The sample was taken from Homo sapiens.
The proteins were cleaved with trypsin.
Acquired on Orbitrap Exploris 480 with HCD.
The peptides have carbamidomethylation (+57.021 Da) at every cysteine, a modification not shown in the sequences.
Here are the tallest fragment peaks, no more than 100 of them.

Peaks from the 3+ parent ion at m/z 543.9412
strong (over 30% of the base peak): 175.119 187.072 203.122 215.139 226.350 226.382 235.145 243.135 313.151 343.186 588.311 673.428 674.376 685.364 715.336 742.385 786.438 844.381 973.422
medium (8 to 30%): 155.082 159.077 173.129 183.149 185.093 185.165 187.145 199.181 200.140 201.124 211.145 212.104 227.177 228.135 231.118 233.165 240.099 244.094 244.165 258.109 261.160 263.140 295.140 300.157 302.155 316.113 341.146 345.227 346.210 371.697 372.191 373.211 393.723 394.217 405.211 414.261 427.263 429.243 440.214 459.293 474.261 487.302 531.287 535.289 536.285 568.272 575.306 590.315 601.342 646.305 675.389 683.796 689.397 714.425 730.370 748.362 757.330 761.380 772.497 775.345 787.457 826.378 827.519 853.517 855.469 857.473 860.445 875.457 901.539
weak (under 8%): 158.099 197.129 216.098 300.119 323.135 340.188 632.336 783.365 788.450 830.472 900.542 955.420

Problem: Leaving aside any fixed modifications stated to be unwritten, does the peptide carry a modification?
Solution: Nope.

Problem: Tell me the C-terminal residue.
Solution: It is arginine (R).

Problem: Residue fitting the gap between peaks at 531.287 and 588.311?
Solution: The step is 57.024; glycine (G) has residue mass 57.021 and matches it.

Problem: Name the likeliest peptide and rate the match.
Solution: EQTVSETLGPGGEAVR
Assignment confidence: high, 99%

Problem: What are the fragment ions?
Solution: 175.12 y1, 345.23 y3, 531.29 y5, 588.31 y6, 685.36 y7, 343.19 y7(2+), 742.39 y8, 371.70 y8(2+), 855.47 y9, 258.11 b2, 775.35 b7, 240.10 b2-18, 341.15 b3-18, 440.21 b4-18, 212.10 internal-GPG, 244.09 internal-GGE, 300.16 internal-EAV
Likely interfering peptide: LEEFYTER (2+, m/z 543.76): 243.14 b2, 405.21 y3, 568.27 y4, 844.38 y6, 973.42 y7